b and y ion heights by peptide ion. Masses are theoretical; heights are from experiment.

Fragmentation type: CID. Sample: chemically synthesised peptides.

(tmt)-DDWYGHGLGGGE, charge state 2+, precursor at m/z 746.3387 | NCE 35
262.103 2 y3
313.648 1 y7^2
319.125 3 y4
342.159 2 y8^2
345.197 13 b1
432.209 4 y5
460.224 18 b2
489.230 10 y6
502.227 16 b6^2
516.730 7 y10^2
530.738 75 b7^2
574.244 4 y11^2
587.280 29 b8^2
615.791 49 b9^2
626.289 25 y7
644.301 28 b10^2
646.303 9 b3
672.812 100 b11^2
683.311 14 y8
809.367 17 b4
846.374 6 y9
866.388 19 b5
1003.447 27 b6
1032.453 12 y10
1060.469 11 b7
1147.480 8 y11
1173.553 2 b8

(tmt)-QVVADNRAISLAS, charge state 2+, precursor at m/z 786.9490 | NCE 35
358.229 16 b1
359.216 3 y7^2
457.297 17 b2
490.287 1 y5
506.790 9 b7^2
542.309 10 b8^2
556.366 13 b3
558.804 2 y11^2
598.851 17 b9^2
608.338 2 y12^2
627.403 7 b4
642.367 42 b10^2
698.909 56 b11^2
717.425 3 y7
734.428 100 b12^2
742.430 90 b5
831.468 82 y8
856.473 2 b6
946.495 4 y9
1012.574 2 b7
1017.532 10 y10
1083.611 1 b8
1116.601 11 y11
1196.695 3 b9
1215.669 11 y12

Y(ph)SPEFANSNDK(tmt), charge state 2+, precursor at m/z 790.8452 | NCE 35
376.276 8 y1
491.303 4 y2
512.767 2 y7^2
557.164 8 b4
605.346 5 y3
625.814 100 y9^2
669.330 3 y10^2
692.378 14 y4
704.233 10 b5
775.270 12 b6
806.421 20 y5
877.458 21 y6
889.313 6 b7
976.345 2 b8
1024.526 23 y7
1090.388 1 b9
1153.569 1 y8
1205.415 3 b10

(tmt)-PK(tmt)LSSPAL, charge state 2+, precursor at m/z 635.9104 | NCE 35
203.139 1 y2
300.192 11 y3
387.224 4 y4
442.802 19 b4^2
472.803 20 y7^2
474.256 1 y5
486.318 47 b5^2
534.845 3 b6^2
570.363 100 b7^2
587.340 3 y6
684.481 4 b2
797.565 6 b3
884.597 9 b4
944.598 3 y7
971.629 25 b5

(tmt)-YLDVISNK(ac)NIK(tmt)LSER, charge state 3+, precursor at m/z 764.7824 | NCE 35
304.162 1 y2
391.194 5 y3
393.234 15 b1
431.271 3 y5^2
487.813 5 y6^2
504.278 8 y4
506.318 8 b2
544.835 7 y7^2
602.842 13 b8^2
621.345 77 b3
629.888 7 y8^2
659.864 3 b9^2
686.909 8 y9^2
716.406 3 b10^2
720.413 27 b4
730.425 26 y10^2
786.967 10 y11^2
833.497 24 b5
836.501 100 y12^2
861.536 11 y5
894.015 14 y13^2
895.035 28 b11^2
920.529 6 b6
950.557 38 y14^2
951.577 20 b12^2
974.620 4 y6
995.093 4 b13^2
1034.572 6 b7
1059.614 42 b14^2
1088.662 6 y7
1204.677 2 b8
1258.768 3 y8
1318.720 3 b9
1372.811 5 y9
1431.804 2 b10
1459.843 6 y10
1572.927 2 y11

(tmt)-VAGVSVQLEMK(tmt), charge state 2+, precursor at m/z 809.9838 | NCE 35
329.239 43 b1
376.276 33 y1
400.276 34 b2
457.297 62 b3
507.316 68 y2
556.366 59 b4
610.350 1 y9^2
636.359 44 y3
643.398 49 b5
742.466 27 b6
749.443 48 y4
870.525 51 b7
877.501 46 y5
976.570 32 y6
983.609 25 b8
1063.602 100 y7
1112.651 52 b9
1162.670 15 y8
1219.692 47 y9
1243.692 17 b10
1290.729 73 y10

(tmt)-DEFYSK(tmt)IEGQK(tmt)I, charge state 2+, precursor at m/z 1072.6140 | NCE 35
345.197 7 b1
474.240 11 b2
489.360 10 y2
614.834 3 b6^2
617.418 3 y3
621.308 10 b3
637.416 3 y7^2
671.376 2 b7^2
674.440 42 y4
680.932 7 y8^2
735.898 7 b8^2
762.464 9 y9^2
764.408 2 b9^2
784.371 11 b4
803.482 22 y5
828.438 8 b10^2
835.998 22 y10^2
871.404 6 b5
900.519 100 y11^2
916.567 19 y6
1007.067 62 b11^2
1228.661 16 b6
1273.824 8 y7
1341.745 14 b7
1360.856 15 y8
1470.788 31 b8
1523.920 9 y9
1527.810 4 b9
1655.868 8 b10
1670.988 6 y10
1800.031 5 y11

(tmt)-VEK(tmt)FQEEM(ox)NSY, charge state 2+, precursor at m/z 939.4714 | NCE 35
329.239 8 b1
458.281 16 b2
530.192 3 y4
545.837 13 b5^2
610.358 44 b6^2
659.234 5 y5
674.879 100 b7^2
748.397 35 b8^2
775.356 5 y10^2
788.277 3 y6
805.418 86 b9^2
815.539 21 b3
848.934 84 b10^2
916.335 16 y7
962.608 14 b4
1063.404 6 y8
1090.666 27 b5
1219.709 27 b6
1348.751 19 b7
1420.662 11 y9
1495.787 3 b8
1549.704 8 y10